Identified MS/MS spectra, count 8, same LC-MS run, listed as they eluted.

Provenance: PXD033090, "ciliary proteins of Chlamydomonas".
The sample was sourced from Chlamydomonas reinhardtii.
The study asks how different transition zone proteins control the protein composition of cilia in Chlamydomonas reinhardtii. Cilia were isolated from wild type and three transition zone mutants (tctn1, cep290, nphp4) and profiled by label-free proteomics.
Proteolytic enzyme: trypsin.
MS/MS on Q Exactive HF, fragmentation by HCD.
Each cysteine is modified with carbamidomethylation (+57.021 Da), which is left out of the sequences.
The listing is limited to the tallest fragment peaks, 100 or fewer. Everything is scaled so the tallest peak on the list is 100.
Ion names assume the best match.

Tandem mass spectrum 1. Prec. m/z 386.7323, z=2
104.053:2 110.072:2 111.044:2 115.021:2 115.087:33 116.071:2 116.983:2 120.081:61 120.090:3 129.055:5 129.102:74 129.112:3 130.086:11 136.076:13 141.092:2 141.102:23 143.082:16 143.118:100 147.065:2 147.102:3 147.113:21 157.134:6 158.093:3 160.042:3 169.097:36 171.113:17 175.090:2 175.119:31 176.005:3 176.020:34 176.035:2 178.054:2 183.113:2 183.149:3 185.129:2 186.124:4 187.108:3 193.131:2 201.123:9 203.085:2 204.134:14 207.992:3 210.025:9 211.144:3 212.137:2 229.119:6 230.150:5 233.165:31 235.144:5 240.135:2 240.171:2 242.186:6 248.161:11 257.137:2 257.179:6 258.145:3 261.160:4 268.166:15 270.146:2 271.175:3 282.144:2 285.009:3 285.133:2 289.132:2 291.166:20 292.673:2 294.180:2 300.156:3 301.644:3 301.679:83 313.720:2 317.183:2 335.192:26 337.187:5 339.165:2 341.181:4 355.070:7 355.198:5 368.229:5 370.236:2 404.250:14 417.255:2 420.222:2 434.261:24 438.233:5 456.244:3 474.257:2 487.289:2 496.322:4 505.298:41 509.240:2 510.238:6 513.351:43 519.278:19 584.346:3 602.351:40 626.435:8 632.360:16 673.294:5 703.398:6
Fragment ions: 147.11 [y(1)], 248.16 [y(2)], 335.19 [y(3)], 434.26 [y(4)], 505.30 [y(5)], 602.35 [y(6)], 301.68 [y(6)++], 171.11 [b(2)], 268.17 [b(3)], 129.10 [y(1)-H2O], 130.09 [y(1)-NH3], 230.15 [y(2)-H2O], 317.18 [y(3)-H2O], 487.29 [y(5)-H2O], 584.35 [y(6)-H2O], 292.67 [y(6)-H2O++], 143.12 [a(2)], 240.17 [a(3)], 240.14 [internal AVS-H2O], 258.15 [internal AVS], 355.20 [internal PAVS], 456.24 [internal PAVST]
Sequences that fit:
1. GLPAVSTK (99%)
Modifications: none
Precursor error: +1.3 ppm
Intensity explained: 45%

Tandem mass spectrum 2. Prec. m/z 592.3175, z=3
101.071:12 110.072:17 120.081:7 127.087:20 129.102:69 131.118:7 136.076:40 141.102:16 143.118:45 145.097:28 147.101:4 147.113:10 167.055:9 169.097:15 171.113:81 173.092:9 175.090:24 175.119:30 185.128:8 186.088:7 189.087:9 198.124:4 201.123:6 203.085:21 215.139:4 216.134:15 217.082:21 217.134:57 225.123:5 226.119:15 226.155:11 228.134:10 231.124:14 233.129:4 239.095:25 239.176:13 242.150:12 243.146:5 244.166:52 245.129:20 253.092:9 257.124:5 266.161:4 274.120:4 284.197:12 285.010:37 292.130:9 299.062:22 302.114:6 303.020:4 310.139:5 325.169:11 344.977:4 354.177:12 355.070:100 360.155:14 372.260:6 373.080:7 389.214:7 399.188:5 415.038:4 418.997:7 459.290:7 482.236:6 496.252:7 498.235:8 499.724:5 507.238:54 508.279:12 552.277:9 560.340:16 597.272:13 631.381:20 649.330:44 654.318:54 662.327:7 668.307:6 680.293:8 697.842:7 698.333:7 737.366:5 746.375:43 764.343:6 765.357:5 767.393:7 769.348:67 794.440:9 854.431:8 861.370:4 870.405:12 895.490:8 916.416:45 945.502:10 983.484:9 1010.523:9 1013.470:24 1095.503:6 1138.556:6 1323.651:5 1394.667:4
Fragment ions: 147.11 [y(1)], 244.17 [y(2)], 372.26 [y(3)], 459.29 [y(4)], 560.34 [y(5)], 631.38 [y(6)], 794.44 [y(7)], 895.49 [y(8)], 1010.52 [y(9)], 1323.65 [y(12)], 662.33 [y(12)++], 697.84 [y(13)++], 746.38 [y(14)++], 171.11 [b(2)], 284.20 [b(3)], 129.10 [y(1)-H2O], 226.16 [y(2)-H2O], 389.21 [y(7)-NH3++], 737.37 [y(14)-H2O++], 143.12 [a(2)], 226.12 [internal PAG], 257.12 [internal AGQ], 354.18 [internal PAGQ], 482.24 [internal PAGQQ], 101.07 [imm Q], 136.08 [imm Y]
Sequences that fit:
1. VALPAGQQDTYATSKPK (99%)
Modifications: none
Precursor error: +2.6 ppm
Intensity explained: 31%
Looks chimeric with: AMLTTCPTYK, 2+, precursor 593.29. Ions: 203.09 [b(2)], 508.28 [y(4)], 668.31 [y(5)], 870.41 [y(7)], 983.48 [y(8)]

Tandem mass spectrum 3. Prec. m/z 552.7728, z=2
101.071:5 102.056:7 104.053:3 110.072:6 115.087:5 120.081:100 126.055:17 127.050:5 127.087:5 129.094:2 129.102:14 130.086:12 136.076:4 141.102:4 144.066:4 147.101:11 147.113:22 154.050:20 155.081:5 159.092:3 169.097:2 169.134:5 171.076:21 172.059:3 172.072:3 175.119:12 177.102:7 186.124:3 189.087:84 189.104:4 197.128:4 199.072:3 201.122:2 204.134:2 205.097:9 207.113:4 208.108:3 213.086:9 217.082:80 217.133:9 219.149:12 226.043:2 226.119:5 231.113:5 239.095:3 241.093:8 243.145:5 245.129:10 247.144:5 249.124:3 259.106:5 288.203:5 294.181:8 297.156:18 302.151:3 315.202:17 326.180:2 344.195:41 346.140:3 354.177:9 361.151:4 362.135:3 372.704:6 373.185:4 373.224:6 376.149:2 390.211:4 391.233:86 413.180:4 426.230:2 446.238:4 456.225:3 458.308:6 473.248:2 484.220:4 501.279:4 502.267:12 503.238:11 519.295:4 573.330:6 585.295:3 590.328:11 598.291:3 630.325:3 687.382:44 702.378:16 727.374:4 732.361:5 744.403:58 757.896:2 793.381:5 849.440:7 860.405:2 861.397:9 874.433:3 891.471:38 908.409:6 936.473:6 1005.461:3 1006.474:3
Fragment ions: 147.11 [y(1)], 315.20 [y(3)], 630.33 [y(5)], 793.38 [y(6)], 908.41 [y(7)], 1005.46 [y(8)], 503.24 [y(8)++], 197.13 [b(2)], 129.10 [y(1)-H2O], 130.09 [y(1)-NH3], 201.12 [y(2)-NH3], 426.23 [y(4)-H2O], 169.13 [a(2)], 102.06 [imm E], 136.08 [imm Y], 159.09 [imm W]
Sequences that fit:
1. VPDYWEPAK (90%)
Modifications: none
Precursor error: +2.1 ppm
Intensity explained: 11%

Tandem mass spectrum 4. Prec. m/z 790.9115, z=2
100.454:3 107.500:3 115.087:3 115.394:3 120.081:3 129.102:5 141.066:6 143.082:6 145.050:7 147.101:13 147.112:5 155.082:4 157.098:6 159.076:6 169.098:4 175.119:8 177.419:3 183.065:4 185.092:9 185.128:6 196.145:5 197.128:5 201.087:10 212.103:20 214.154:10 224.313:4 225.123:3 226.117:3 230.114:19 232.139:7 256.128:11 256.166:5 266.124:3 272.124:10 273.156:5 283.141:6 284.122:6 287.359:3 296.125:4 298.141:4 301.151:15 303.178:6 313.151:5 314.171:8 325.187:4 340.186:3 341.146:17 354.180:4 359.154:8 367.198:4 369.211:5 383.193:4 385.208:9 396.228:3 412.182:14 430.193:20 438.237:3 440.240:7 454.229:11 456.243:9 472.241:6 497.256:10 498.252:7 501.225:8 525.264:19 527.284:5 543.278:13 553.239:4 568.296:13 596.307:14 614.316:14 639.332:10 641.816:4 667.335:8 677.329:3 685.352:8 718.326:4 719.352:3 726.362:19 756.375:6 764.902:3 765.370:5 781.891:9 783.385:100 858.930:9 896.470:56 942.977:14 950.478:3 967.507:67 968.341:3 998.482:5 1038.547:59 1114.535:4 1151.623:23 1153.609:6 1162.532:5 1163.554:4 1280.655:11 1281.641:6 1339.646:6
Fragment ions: 175.12 [y(1)], 232.14 [y(2)], 303.18 [y(3)], 440.24 [y(4)], 497.26 [y(5)], 568.30 [y(6)], 639.33 [y(7)], 726.36 [y(8)], 783.39 [y(9)], 896.47 [y(10)], 967.51 [y(11)], 1038.55 [y(12)], 1151.62 [y(13)], 159.08 [b(2)], 230.11 [b(3)], 301.15 [b(4)], 430.19 [b(5)], 543.28 [b(6)], 614.32 [b(7)], 685.35 [b(8)], 765.37 [y(9)-H2O], 383.19 [y(9)-H2O++], 950.48 [y(11)-NH3], 141.07 [b(2)-H2O], 212.10 [b(3)-H2O], 283.14 [b(4)-H2O], 412.18 [b(5)-H2O], 525.26 [b(6)-H2O], 596.31 [b(7)-H2O], 667.34 [b(8)-H2O], 273.16 [a(4)], 115.09 [internal AA-CO], 143.08 [internal AA], 185.13 [internal LA], 201.09 [internal AE], 256.17 [internal LAA], 266.12 [internal AGH], 272.12 [internal AAE], 314.17 [internal AEL], 359.15 [internal SAAE], 385.21 [internal AAEL]
Sequences that fit:
1. ASAAELAALGSAAGHAGR (99%)
Modifications: none
Precursor error: +1.1 ppm
Intensity explained: 66%

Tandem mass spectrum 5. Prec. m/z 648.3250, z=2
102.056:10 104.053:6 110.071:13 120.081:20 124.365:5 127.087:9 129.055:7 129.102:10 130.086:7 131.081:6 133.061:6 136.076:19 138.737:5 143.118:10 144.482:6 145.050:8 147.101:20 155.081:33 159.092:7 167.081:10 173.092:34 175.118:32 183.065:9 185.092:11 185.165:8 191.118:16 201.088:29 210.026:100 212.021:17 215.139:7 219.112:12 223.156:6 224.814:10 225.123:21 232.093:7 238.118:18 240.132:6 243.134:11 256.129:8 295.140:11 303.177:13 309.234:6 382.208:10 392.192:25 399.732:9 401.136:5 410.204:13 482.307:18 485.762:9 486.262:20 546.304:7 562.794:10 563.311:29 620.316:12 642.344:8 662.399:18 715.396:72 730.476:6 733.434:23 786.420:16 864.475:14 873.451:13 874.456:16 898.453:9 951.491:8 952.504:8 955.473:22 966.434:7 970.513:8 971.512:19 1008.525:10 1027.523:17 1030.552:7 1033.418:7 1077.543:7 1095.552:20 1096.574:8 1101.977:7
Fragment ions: 175.12 [y(1)], 303.18 [y(2)], 662.40 [y(5)], 733.43 [y(6)], 864.48 [y(7)], 1008.53 [y(9)], 1095.55 [y(10)], 201.09 [b(2)], 546.30 [y(4)-NH3], 1077.54 [y(10)-H2O], 173.09 [a(2)], 232.09 [internal SGS], 102.06 [imm E], 104.05 [imm M], 120.08 [imm F]
Sequences that fit:
1. AESGSMAVFLQR (99%)
Modifications: none
Precursor error: +1.1 ppm
Intensity explained: 22%

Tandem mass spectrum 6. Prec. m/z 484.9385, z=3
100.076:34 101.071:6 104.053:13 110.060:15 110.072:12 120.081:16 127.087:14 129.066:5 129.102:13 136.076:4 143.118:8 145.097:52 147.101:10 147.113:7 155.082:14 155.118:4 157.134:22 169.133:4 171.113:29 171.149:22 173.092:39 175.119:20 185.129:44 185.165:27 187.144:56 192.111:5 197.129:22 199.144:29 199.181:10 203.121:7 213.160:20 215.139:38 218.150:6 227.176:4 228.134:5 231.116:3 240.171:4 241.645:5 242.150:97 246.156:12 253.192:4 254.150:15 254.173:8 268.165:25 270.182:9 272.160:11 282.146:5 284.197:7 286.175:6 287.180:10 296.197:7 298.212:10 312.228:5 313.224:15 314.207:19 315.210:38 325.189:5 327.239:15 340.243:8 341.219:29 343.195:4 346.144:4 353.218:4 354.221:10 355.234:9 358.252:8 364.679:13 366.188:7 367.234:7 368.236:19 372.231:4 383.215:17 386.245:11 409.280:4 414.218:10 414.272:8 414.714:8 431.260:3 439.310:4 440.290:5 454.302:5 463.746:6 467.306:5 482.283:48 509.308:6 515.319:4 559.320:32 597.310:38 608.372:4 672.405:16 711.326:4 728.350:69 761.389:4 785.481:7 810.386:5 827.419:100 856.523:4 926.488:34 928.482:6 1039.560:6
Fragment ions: 175.12 [y(1)], 246.16 [y(2)], 383.22 [y(3)], 192.11 [y(3)++], 482.28 [y(4)], 241.65 [y(4)++], 597.31 [y(5)], 728.35 [y(6)], 364.68 [y(6)++], 827.42 [y(7)], 414.22 [y(7)++], 926.49 [y(8)], 463.75 [y(8)++], 173.09 [b(2)], 286.18 [b(3)], 343.20 [b(4)], 366.19 [y(3)-NH3], 711.33 [y(6)-NH3], 810.39 [y(7)-NH3], 155.08 [b(2)-H2O], 268.17 [b(3)-H2O], 325.19 [b(4)-H2O], 509.31 [b(6)-H2O], 608.37 [b(7)-H2O], 145.10 [a(2)], 242.15 [internal LGA], 254.15 [internal TLG-H2O], 272.16 [internal TLG], 284.20 [internal ALV], 312.23 [internal LVV], 341.22 [internal GALV], 346.14 [internal VMD], 355.23 [internal LGAL], 104.05 [imm M], 110.07 [imm H]
Sequences that fit:
1. ATLGALVVMDVHAR (99%)
Modifications: none
Precursor error: +1.2 ppm
Intensity explained: 48%

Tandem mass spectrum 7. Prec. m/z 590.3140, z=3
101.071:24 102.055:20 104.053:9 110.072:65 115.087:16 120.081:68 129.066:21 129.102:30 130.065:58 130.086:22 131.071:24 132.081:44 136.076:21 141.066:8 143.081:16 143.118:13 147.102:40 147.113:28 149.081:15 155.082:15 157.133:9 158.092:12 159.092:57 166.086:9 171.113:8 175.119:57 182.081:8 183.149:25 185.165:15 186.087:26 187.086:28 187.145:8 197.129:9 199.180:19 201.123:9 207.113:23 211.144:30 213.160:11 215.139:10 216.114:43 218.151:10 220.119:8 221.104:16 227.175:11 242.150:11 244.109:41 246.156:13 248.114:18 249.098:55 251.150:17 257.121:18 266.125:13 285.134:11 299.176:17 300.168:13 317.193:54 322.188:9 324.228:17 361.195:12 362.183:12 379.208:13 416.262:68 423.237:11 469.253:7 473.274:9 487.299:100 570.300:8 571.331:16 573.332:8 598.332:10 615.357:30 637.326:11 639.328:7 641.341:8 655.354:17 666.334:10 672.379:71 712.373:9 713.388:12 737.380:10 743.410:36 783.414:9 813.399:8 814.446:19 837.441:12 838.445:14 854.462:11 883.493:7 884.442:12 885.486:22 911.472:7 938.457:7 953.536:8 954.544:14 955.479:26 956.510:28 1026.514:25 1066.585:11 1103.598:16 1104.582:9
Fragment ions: 175.12 [y(1)], 246.16 [y(2)], 317.19 [y(3)], 416.26 [y(4)], 487.30 [y(5)], 615.36 [y(6)], 672.38 [y(7)], 743.41 [y(8)], 814.45 [y(9)], 885.49 [y(10)], 1103.60 [y(12)], 244.11 [b(2)], 666.33 [b(6)], 813.40 [b(7)], 884.44 [b(8)], 955.48 [b(9)], 1026.51 [b(10)], 158.09 [y(1)-NH3], 300.17 [y(3)-NH3], 598.33 [y(6)-NH3], 655.35 [y(7)-NH3], 216.11 [a(2)], 115.09 [internal AA-CO], 129.07 [internal AG], 143.08 [internal AA], 143.12 [internal AV-CO], 171.11 [internal AV], 186.09 [internal GQ], 242.15 [internal AVA], 251.15 [internal LH], 285.13 [internal HF], 322.19 [internal ALH], 423.24 [internal TALH], 469.25 [internal ALHF], 101.07 [imm Q], 110.07 [imm H], 120.08 [imm F], 159.09 [imm W]
Sequences that fit:
1. GWTALHFAAAAGQAVAAR (99%)
Modifications: none
Precursor error: +1.9 ppm
Intensity explained: 52%

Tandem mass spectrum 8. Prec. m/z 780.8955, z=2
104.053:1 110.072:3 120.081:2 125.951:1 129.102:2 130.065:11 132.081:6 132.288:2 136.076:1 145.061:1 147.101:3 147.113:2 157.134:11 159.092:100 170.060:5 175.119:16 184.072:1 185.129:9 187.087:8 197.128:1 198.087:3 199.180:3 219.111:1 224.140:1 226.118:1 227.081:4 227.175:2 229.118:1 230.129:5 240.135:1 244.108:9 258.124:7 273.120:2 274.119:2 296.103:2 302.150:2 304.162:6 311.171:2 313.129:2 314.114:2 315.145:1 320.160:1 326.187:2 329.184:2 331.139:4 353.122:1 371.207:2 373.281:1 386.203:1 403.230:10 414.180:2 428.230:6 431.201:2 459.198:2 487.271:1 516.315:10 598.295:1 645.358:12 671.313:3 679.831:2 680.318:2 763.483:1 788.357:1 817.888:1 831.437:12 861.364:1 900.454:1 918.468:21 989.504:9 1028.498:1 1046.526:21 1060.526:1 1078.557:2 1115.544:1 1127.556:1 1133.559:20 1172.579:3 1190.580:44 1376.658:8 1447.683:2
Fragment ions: 175.12 [y(1)], 304.16 [y(2)], 403.23 [y(3)], 516.32 [y(4)], 645.36 [y(5)], 831.44 [y(6)], 918.47 [y(7)], 989.50 [y(8)], 1046.53 [y(9)], 1133.56 [y(10)], 1190.58 [y(11)], 1376.66 [y(12)], 185.13 [b(2)], 371.21 [b(3)], 428.23 [b(4)], 386.20 [y(3)-NH3], 900.45 [y(7)-H2O], 1115.54 [y(10)-H2O], 1172.58 [y(11)-H2O], 679.83 [y(12)-H2O++], 680.32 [y(12)-NH3++], 157.13 [a(2)], 145.06 [internal GS], 229.12 [internal VE], 230.13 [internal AW-CO], 244.11 [internal WG], 258.12 [internal AW], 273.12 [internal GSGA], 274.12 [internal SW], 313.13 [internal WGS-H2O], 315.15 [internal AWG], 331.14 [internal WGS], 159.09 [imm W]
Sequences that fit:
1. LAWGSGASWEIVER (99%)
Modifications: none
Precursor error: +2.1 ppm
Intensity explained: 78%